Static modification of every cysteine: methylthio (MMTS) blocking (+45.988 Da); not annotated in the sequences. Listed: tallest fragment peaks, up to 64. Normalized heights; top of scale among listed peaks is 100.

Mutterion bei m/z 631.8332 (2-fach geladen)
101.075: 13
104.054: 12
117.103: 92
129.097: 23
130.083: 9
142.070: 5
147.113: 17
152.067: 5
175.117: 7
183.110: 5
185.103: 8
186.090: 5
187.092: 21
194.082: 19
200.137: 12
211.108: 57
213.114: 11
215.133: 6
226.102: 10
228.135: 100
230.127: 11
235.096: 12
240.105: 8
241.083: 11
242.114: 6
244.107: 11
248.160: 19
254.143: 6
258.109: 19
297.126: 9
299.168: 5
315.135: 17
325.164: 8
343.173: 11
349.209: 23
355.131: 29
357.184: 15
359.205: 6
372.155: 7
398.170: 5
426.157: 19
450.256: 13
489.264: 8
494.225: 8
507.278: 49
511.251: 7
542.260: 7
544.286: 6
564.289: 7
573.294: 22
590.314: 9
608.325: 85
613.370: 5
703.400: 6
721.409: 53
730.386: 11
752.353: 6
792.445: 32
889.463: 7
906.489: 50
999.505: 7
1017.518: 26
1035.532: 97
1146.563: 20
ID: VQENALTGTTTK, 99%
PTMs: none
Formula: C52H91N15O21
Calculated monoisotopic mass: 1261.6514 Da
Error: +0.4 ppm
Bonds covered: 10 of 11
Neutral mass: 1261.652 Da
Order taken from the database: V1-Q2
Ions assigned: {"y1": 147.113, "y2": 248.160, "y3": 349.209, "y4": 450.256, "y5": 507.278, "y6": 608.325, "y7": 721.409, "y8": 792.445, "y9": 906.489, "y10": 1035.532, "b2": 228.135, "b5": 542.260, "y5-H2O": 489.264, "y6-H2O": 590.314, "y7-H2O": 703.400, "y9-NH3": 889.463, "y10-H2O": 1017.518, "y11-NH3": 1146.563, "y11-H2O 2+": 573.294, "b2-NH3": 211.108, "a2": 200.137, "int QE": 258.109}

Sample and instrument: Sample source (organism): Solanum tuberosum. The study compares tuber proteomes of potato cultivars and diploid Solanum hybrid clones that are highly resistant or susceptible to the soft-rot bacterium Dickeya solani. Tubers were wounded and inoculated with bacteria, mock-inoculated with water, or left intact, and sampled 8 hours later for label-free proteomics. Sample conditions: material: tuber tissue. Digested with trypsin. Instrument for these spectra: Q Exactive.